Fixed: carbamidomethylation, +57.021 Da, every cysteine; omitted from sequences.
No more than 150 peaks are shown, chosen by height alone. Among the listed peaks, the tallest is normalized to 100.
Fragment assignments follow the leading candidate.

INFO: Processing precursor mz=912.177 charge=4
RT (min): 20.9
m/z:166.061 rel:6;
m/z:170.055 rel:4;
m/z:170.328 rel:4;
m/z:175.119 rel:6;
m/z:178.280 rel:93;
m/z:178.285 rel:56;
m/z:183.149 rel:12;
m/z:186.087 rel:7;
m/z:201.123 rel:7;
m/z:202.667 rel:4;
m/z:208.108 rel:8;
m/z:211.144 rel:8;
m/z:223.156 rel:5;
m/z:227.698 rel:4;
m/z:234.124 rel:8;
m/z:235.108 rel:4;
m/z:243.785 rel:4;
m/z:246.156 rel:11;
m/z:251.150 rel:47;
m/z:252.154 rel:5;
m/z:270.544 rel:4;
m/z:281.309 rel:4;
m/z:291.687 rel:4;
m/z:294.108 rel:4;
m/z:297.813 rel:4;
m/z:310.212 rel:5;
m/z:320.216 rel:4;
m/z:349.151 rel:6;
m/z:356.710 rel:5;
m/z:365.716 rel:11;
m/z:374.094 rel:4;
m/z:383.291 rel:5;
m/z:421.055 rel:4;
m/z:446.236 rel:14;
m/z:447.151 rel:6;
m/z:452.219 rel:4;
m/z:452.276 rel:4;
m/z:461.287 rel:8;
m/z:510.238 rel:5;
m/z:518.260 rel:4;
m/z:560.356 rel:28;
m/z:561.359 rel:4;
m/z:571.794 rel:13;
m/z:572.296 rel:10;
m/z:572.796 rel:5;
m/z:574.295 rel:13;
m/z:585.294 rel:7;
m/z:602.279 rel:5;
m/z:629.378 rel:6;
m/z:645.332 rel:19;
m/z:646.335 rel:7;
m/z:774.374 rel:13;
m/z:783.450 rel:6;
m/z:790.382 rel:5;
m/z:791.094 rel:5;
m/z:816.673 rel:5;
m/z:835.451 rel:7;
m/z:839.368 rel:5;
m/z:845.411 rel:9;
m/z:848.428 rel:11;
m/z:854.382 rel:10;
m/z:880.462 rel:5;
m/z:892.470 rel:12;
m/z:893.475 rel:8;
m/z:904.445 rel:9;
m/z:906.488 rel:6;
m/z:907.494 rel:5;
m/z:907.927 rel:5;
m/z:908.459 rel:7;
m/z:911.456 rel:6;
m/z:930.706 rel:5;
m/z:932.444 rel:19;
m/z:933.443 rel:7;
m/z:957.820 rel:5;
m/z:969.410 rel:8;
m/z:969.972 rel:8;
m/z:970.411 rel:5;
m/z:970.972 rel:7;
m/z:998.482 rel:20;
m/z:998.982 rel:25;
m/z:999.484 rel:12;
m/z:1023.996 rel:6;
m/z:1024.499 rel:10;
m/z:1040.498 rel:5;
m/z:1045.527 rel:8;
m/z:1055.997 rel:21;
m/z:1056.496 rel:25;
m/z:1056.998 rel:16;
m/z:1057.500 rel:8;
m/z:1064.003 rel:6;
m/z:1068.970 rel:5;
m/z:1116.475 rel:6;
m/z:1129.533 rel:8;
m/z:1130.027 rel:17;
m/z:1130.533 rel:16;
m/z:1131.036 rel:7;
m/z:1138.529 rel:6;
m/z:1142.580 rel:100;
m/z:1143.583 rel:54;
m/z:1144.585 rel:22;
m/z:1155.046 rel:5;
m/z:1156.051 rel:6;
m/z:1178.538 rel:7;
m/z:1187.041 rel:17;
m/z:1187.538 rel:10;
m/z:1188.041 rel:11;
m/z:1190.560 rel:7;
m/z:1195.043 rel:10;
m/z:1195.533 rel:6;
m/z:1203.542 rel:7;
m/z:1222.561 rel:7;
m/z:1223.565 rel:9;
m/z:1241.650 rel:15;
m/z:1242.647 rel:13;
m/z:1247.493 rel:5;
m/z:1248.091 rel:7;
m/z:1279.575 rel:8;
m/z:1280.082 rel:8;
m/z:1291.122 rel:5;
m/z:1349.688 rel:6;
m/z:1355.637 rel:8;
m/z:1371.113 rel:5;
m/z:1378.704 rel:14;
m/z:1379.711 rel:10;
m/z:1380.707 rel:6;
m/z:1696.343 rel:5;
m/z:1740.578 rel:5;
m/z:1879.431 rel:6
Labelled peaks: no ion series assigned
What it could be: no reliable match
Measured neutral mass: 3644.679 Da

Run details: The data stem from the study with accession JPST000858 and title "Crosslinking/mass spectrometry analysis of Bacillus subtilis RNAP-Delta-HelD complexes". Sample conditions: organism: Bacillus subtilis; material: purified RNA polymerase complex; genotype: RNAP from helD and rpoE (delta) deletion strain; treatment: none (RNAP alone); extract: SEC-enriched crosslinked peptides; fraction: SEC fraction 5. Digestion of the proteins employed trypsin. Measured on Orbitrap Fusion Lumos.